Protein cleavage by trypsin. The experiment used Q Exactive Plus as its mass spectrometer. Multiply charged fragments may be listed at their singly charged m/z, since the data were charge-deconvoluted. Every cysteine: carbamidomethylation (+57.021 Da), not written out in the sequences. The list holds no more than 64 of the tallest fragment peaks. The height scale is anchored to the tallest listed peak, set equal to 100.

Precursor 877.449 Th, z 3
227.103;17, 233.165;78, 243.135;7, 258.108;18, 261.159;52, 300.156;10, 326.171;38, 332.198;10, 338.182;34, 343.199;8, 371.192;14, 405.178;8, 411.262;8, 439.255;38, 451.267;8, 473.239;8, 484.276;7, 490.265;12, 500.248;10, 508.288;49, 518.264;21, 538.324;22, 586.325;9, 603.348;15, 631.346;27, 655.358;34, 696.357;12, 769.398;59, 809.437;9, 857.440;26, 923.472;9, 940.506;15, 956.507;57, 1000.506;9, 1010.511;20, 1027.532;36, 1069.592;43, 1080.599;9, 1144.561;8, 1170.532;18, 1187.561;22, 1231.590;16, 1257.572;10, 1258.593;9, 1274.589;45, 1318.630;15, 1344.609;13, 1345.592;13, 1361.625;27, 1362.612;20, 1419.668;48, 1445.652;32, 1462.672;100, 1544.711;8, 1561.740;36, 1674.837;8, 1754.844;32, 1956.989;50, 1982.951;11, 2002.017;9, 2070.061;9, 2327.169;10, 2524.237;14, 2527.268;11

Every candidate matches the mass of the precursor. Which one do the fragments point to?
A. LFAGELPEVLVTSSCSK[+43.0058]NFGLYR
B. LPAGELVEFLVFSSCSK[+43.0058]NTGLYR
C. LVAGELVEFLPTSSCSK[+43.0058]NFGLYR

Result: A, LFAGELPEVLVTSSCSK[+43.0058]NFGLYR. Matched ions (b and y): 21 for A, 9 for B and 11 for C.

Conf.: highly likely, 90%
Ion assignments:
338.18: y2+ +YR
451.27: y3+ +L
508.29: y4+ +G
655.36: y5+ +F
769.40: y6+ +N
940.51: y7+ +K[+43.0058]
1027.53: y8+ +S
1187.56: y9+ +C
1274.59: y10+ +S
1361.63: y11+ +S
1462.67: y12+ +T
1561.74: y13+ +V
1674.84: y14+ +L
1000.51: y17++ +PEV
261.16: b2+ +LF
332.20: b3+ +A
518.26: b5+ +GE
631.35: b6+ +L
857.44: b8+ +PE
956.51: b9+ +V
1069.59: b10+ +L
923.47: y7-NH3+
1010.51: y8-NH3+
1170.53: y9-NH3+
1257.57: y10-NH3+
1344.61: y11-NH3+
1445.65: y12-NH3+
1544.71: y13-NH3+
1982.95: y17-NH3+
500.25: b5-H2O+
233.17: a2+
490.27: a5+
603.35: a6+
227.10: internal PE
243.14: internal EL
258.11: internal AGE
300.16: internal GEL
326.17: internal PEV
371.19: internal AGEL
405.18: internal FAGE
439.26: internal LPEV
538.32: internal PEVLV